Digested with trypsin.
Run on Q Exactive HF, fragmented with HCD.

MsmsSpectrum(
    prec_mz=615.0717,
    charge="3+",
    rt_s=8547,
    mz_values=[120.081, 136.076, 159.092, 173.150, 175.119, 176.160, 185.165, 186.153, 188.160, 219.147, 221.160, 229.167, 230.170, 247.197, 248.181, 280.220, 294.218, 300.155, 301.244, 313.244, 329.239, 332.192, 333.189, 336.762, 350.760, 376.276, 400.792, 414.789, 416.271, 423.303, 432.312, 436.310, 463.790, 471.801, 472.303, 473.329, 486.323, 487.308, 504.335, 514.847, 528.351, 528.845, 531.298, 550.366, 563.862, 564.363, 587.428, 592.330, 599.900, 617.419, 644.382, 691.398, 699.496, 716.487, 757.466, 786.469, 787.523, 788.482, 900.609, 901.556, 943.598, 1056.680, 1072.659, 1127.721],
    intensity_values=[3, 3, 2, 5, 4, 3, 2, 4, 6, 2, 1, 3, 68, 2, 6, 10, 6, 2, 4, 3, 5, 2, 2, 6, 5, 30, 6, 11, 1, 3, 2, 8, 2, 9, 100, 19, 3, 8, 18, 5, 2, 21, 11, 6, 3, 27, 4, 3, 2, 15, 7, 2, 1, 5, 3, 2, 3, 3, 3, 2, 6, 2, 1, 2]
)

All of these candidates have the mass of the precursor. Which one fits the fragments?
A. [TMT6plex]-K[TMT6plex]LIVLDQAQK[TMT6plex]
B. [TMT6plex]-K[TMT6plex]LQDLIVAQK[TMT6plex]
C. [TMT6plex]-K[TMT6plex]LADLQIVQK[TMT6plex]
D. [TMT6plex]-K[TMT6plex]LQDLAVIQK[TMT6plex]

Final answer: D, [TMT6plex]-K[TMT6plex]LQDLAVIQK[TMT6plex].

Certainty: 0.99
Interpreted peaks:
- 230.170: cleaved tag
- 294.218: b1²⁺
- 300.155: internal DLA
- 350.760: b2²⁺
- 376.276: y1
- 414.789: b3²⁺
- 463.790: b4-NH3²⁺
- 472.303: b4²⁺
- 486.323: y2-H2O
- 487.308: y2-NH3
- 504.335: y2
- 528.845: b5²⁺
- 564.363: b6²⁺
- 587.428: b1
- 617.419: y3
- 716.487: y4
- 787.523: y5
- 900.609: y6
- 943.598: b4
- 1056.680: b5
- 1127.721: b6